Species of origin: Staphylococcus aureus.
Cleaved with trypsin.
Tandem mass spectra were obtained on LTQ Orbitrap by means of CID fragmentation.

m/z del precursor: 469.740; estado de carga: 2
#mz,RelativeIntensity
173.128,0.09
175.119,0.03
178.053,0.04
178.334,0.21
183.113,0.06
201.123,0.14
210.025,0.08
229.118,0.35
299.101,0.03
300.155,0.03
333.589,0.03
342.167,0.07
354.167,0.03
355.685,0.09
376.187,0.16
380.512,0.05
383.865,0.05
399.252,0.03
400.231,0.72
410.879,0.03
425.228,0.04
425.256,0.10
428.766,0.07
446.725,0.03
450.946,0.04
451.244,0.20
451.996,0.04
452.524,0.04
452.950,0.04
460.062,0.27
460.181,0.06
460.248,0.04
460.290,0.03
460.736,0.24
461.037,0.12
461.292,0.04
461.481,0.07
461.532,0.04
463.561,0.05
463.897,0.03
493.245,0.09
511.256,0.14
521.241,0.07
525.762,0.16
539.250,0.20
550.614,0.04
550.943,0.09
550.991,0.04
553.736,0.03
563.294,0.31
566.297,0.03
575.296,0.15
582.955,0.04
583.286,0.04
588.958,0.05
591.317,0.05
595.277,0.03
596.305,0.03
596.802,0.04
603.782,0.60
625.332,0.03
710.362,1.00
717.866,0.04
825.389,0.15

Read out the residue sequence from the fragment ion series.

Precursor m/z 469.740, charge 2+, neutral mass 937.465 Da.

The y series is read from the C-terminus and starts from water plus a proton (19.018):
y1 175.119: +156.101 = R
y3 400.231: +225.112 = a gap consistent with P + Q
y4 563.294: +163.063 = Y
y5 710.362: +147.068 = F
y6 825.389: +115.027 = D
From the last y ion to the intact peptide (MH+): 113.08 = L/I

Stepping through the b ions from the N-terminus, beginning from a proton (1.007):
b2 229.118: +228.111 = a gap consistent with D + L/I, or E + V, or M + P
b3 376.187: +147.069 = F
b4 539.250: +163.063 = Y
What remains between the final b ion and the whole peptide (MH+, less water)? 381.21 = residues left unassigned

These singly charged ions give only part of the sequence: LDFY[225.112 Da]R. Read L as L or I.

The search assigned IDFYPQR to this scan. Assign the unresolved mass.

PQ weighs 225.111, for the gap of 225.112.
Whole peptide: calculated 937.466 Da, measured 937.465.

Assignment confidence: 0.98
Peak assignments: y1 at 175.119; a2 at 201.123; b2 at 229.118; y5^2 at 355.685; b3 at 376.187; y3 at 400.231; prec-18^2 at 460.736; a4 at 511.256; b4-18 at 521.241; b4 at 539.250; y4 at 563.294; y5 at 710.362; y6 at 825.389